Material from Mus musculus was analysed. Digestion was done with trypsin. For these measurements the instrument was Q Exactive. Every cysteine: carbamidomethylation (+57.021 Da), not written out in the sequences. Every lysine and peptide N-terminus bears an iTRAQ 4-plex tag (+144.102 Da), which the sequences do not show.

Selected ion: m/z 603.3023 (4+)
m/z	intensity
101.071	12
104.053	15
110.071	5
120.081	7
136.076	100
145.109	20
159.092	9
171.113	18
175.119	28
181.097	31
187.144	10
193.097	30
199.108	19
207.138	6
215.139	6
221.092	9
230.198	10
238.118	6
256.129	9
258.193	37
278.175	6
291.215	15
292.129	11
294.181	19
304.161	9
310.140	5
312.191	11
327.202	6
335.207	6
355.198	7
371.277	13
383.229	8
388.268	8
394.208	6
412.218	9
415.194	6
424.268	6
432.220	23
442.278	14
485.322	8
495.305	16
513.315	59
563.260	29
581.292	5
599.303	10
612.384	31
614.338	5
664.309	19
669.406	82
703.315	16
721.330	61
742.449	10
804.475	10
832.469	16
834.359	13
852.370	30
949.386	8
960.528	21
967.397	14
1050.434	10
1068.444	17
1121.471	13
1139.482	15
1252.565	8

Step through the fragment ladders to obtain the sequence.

Precursor record: m/z 603.3023 | charge 4+ | neutral mass 2409.180 Da.

The y series is read from the C-terminus and starts from water plus a proton (19.018):
y1 175.119: +156.101 = R
y2 304.161: +129.042 = E
y3 432.220: +128.059 = Q
y4 563.260: +131.040 = M
y5 664.309: +101.049 = T
y6 721.330: +57.021 = G
y7 852.370: +131.040 = M
y8 967.397: +115.027 = D
y9 1068.444: +101.047 = T
y10 1139.482: +71.038 = A
y11 1252.565: +113.083 = L/I
Last y ion to MH+: 1157.62 = a gap (residues unknown)

b fragments, read from the N-terminus, starting with one proton (1.007):
b1 258.193: +257.186 = L/I with the terminal +144.10
b3 442.278: +184.085 = possibly P + S (order not shown)
b4 513.315: +71.037 = A
b5 612.384: +99.069 = V
b6 669.406: +57.022 = G
b7 832.469: +163.063 = Y
b8 960.528: +128.059 = Q

Given the precursor mass, the b ion at 960.528 and the y ion at 1252.565 break bonds that are 198.10 apart: possibly P + T (order not shown)

These steps get as far as L<gap 184.085>AVGYQ<gap 198.10>LATDMGTMQER, leaving the gaps open. Mass does not tell L from I, so L stands for either.

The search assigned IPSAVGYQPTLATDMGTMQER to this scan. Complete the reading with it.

PS accounts for the 184.085 gap (calc. 184.085).
PT accounts for the 198.10 gap (calc. 198.100).
Calculated mass 2409.179 Da; observed 2409.180 Da.

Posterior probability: 0.99
Ions assigned:
  175.119 y1
  304.161 y2
  432.220 y3
  563.260 y4
  664.309 y5
  721.330 y6
  852.370 y7
  967.397 y8
  1068.444 y9
  1139.482 y10
  1252.565 y11
  258.193 b1
  442.278 b3
  513.315 b4
  612.384 b5
  669.406 b6
  832.469 b7
  960.528 b8
  415.194 y3-NH3
  703.315 y6-H2O
  834.359 y7-H2O
  949.386 y8-H2O
  1050.434 y9-H2O
  1121.471 y10-H2O
  424.268 b3-H2O
  495.305 b4-H2O
  230.198 a1
  485.322 a4
  804.475 a7
  171.113 AV internal
  181.097 PT-H2O internal
  187.144 TL-CO internal
  193.097 GY-CO internal
  199.108 PT internal
  215.139 TL internal
  221.092 GY internal
  238.118 PSA-H2O internal
  256.129 PSA internal
  292.129 YQ internal
  294.181 PTL-H2O internal
  312.191 PTL internal
  355.198 PSAV internal
  383.229 PTLA internal
  412.218 PSAVG internal
  599.303 PTLATD internal
  101.071 imm. Q
  104.053 imm. M
  136.076 imm. Y
  145.109 whole tag